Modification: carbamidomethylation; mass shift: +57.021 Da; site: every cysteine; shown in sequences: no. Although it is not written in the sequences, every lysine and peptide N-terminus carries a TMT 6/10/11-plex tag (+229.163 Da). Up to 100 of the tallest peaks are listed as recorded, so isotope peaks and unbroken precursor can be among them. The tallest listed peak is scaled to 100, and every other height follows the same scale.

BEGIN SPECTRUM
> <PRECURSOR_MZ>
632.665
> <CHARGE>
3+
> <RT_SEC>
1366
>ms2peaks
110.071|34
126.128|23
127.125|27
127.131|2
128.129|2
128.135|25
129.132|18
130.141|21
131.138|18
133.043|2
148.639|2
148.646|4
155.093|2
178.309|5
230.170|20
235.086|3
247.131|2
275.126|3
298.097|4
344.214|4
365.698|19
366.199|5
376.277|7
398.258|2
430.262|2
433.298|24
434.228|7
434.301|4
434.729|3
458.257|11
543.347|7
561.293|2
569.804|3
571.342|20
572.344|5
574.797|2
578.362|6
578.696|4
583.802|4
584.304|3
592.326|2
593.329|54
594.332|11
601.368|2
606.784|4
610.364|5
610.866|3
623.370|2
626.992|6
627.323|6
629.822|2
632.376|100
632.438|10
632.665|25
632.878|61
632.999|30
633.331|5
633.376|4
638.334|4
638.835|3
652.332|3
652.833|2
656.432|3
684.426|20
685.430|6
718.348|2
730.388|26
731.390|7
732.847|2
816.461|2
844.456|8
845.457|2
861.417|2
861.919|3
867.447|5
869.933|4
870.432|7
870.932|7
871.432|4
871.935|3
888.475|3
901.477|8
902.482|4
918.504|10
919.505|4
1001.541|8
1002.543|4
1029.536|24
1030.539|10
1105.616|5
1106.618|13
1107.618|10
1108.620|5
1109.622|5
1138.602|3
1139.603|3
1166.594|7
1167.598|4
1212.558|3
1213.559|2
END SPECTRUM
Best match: NNLICGQHHCGK - 99%
Modifications: only the fixed ones
Chemical formula: C73[13C]8H132N24[15N]2O22S2
Calculated mass: 1894.9660 Da
Matched intensity: 67%
Cleavages seen: 11 of 11
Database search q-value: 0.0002
Observed mass: 1894.973 Da
Residues the ladder does not order: none
Annotation: y1 at 376.277; y2 at 433.298; y3 at 593.329; y4 at 730.388; y4(2+) at 365.698; y5 at 867.447; y5(2+) at 434.228; y8 at 1212.558; y8(2+) at 606.784; b1 at 344.214; b2 at 458.257; b3 at 571.342; b4 at 684.426; b5 at 844.456; b6 at 901.477; b7 at 1029.536; b8 at 1166.594; b8(2+) at 583.802; b9(2+) at 652.332; b8-H2O(2+) at 574.797; a2 at 430.262; a3 at 543.347; a4 at 656.432; a5 at 816.461; a7 at 1001.541; a8 at 1138.602; precursor-NH3(3+) at 626.992; precursor(3+) at 632.665; internal-HH-CO at 247.131; internal-HH at 275.126; internal-HC at 298.097; immonium H at 110.071; immonium C(cam) at 133.043; intact tag at 230.170; reporter ion at 126.128; reporter ion at 127.125; reporter ion at 127.131; reporter ion at 128.129; reporter ion at 128.135; reporter ion at 129.132; reporter ion at 130.141; reporter ion at 131.138; y4(2+) M+1 at 366.199; y2 M+1 at 434.301; y5(2+) M+1 at 434.729; b3 M+1 at 572.344; b8(2+) M+1 at 584.304; y3 M+1 at 594.332; precursor-NH3(3+) M+1 at 627.323; precursor(3+) M+1 at 632.999; precursor(3+) M+2 at 633.331; b9(2+) M+1 at 652.833; b4 M+1 at 685.430; y4 M+1 at 731.390; b5 M+1 at 845.457; b6 M+1 at 902.482; a7 M+1 at 1002.543; b7 M+1 at 1030.539; a8 M+1 at 1139.603; b8 M+1 at 1167.598; y8 M+1 at 1213.559

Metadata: The sample material stems from Arabidopsis thaliana. Conditions of this sample: strain: Col-4; material: seedlings; genotype: wild type; medium: half-strength Murashige and Skoog, 1% sucrose, agar; fraction: 5. Cleaved with trypsin. Measured on Orbitrap Fusion Lumos (HCD).